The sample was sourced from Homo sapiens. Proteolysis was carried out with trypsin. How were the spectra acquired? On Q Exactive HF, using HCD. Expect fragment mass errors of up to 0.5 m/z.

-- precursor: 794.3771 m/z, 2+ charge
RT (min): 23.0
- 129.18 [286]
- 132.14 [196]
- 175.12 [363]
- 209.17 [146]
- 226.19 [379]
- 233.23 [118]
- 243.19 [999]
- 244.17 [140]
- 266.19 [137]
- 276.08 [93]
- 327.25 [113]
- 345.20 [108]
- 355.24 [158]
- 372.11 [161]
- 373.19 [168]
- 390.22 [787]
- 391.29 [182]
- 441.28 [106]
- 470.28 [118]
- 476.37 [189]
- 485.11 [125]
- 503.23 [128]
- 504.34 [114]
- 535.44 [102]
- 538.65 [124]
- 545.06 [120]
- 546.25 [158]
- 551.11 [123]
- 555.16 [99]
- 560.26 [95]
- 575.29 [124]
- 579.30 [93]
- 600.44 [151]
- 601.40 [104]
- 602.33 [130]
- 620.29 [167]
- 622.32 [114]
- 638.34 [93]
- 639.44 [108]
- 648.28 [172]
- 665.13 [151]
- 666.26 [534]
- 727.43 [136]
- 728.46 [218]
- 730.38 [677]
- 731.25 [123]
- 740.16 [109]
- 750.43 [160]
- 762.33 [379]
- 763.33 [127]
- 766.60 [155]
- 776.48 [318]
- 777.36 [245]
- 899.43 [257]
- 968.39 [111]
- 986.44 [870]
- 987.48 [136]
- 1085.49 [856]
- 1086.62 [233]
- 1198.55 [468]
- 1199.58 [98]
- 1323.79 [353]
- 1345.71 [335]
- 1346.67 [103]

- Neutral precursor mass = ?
  Using (m/z − 1.00728) × 2, the mass is 1586.740 Da.

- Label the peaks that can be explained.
  175.12 y1; 226.19 b2-NH3; 243.19 b2; 372.11 b3-H2O; 373.19 b3-NH3; 390.22 b3; 391.29 b3 isotope; 503.23 b4; 546.25 y4; 602.33 b5; 762.33 y6; 763.33 y6 isotope; 899.43 y7; 968.39 y8-H2O; 986.44 y8; 987.48 y8 isotope; 1085.49 y9; 1086.62 y9 isotope; 1198.55 y10; 1199.58 y10 isotope; 1345.71 y11; 1346.67 y11 isotope

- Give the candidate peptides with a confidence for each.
  * NQFIVSHSENQER [0.99]